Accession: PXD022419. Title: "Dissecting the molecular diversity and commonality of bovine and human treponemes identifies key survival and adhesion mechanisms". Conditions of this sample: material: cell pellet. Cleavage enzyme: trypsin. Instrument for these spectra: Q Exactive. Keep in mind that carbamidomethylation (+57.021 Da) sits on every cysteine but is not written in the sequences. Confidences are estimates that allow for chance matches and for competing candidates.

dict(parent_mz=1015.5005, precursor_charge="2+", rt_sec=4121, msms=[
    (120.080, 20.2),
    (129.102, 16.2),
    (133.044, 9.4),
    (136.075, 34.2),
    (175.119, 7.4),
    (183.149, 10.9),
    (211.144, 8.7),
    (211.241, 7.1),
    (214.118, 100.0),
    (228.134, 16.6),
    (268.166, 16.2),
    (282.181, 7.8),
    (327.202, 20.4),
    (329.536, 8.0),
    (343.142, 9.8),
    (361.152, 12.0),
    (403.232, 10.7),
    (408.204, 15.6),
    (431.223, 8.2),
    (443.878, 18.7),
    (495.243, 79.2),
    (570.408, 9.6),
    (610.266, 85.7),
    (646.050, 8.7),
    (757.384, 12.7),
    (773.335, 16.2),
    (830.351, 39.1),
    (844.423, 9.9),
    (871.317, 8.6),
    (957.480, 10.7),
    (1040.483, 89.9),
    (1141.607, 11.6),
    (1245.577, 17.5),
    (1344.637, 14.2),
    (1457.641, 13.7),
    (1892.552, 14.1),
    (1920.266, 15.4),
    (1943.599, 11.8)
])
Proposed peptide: VNICTVVGFPLGYN[+0.9840]SSSSK [very likely, 90%]
PTMs: deamidation on N14
Calculated monoisotopic mass: 2028.9826 Da
Bonds covered: 8 of 18
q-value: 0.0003
Source protein: Deoxyribose-phosphate aldolase (deoC, A0AAE6IUU8)
Observed mass: 2028.986 Da
Stretches of unproven order: V1-N2, C4-F9, P10-L11, S16-K19
Explained peaks: [(408.204, "y4"), (495.243, "y5"), (610.266, "y6"), (773.335, "y7"), (830.351, "y8"), (1040.483, "y10"), (214.118, "b2"), (327.202, "b3"), (129.102, "y1-H2O"), (183.149, "internal-PL-CO"), (211.144, "internal-PL"), (228.134, "internal-NI"), (268.166, "internal-PLG"), (343.142, "internal-CTV-H2O"), (361.152, "internal-CTV"), (403.232, "internal-VVGF"), (120.080, "immonium F"), (133.044, "immonium C(cam)"), (136.075, "immonium Y")]